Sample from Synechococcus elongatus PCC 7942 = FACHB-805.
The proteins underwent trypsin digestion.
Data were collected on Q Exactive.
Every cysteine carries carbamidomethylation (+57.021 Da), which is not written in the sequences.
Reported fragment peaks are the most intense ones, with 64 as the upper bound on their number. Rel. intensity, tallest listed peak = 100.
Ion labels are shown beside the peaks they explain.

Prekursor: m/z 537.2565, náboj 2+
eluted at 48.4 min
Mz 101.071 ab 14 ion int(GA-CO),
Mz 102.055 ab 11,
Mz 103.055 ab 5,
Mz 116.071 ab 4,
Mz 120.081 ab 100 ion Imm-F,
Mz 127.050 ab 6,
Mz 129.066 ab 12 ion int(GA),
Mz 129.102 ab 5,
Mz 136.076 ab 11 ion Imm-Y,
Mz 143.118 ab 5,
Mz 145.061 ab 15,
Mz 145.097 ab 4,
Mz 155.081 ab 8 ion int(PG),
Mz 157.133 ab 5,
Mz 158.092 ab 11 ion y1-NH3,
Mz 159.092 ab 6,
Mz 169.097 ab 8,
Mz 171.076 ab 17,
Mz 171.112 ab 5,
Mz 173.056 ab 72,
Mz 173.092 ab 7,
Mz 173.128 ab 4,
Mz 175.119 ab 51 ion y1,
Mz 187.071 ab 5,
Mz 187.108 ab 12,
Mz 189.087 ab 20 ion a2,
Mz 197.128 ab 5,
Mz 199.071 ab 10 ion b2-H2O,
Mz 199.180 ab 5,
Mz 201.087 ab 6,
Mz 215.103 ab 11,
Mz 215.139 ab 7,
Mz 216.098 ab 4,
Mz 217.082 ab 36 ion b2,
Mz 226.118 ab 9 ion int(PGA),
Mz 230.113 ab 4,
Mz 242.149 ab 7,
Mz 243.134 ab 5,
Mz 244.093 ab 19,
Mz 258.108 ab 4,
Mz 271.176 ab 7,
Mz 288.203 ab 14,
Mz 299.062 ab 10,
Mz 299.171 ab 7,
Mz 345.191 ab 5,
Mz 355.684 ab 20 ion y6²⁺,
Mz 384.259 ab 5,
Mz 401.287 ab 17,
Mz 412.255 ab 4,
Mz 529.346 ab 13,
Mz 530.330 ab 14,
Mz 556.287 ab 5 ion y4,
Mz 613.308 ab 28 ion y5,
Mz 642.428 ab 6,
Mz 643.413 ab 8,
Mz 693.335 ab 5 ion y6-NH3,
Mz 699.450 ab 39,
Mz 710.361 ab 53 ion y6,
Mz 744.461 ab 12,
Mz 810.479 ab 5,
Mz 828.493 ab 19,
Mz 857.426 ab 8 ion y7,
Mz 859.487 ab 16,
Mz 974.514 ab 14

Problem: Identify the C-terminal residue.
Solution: Residue: arginine (R).

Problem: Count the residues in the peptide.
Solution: 9 residues.

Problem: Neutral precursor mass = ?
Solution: It comes to 1072.498 Da, via (m/z − 1.00728) × 2.

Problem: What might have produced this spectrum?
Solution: TDFPGAFYR [confident, 99%]

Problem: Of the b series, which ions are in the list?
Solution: b2.

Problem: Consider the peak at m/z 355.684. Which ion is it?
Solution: At m/z 355.684 the ion is y6²⁺, which denotes the last 6 residues (PGAFYR), charge 2+.

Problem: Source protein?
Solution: Uncharacterized protein (Synpcc7942_0862, Q31PX7), residues 110 to 118.

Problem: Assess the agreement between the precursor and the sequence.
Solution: Calculated m/z 537.2562 implies an error of +0.6 ppm.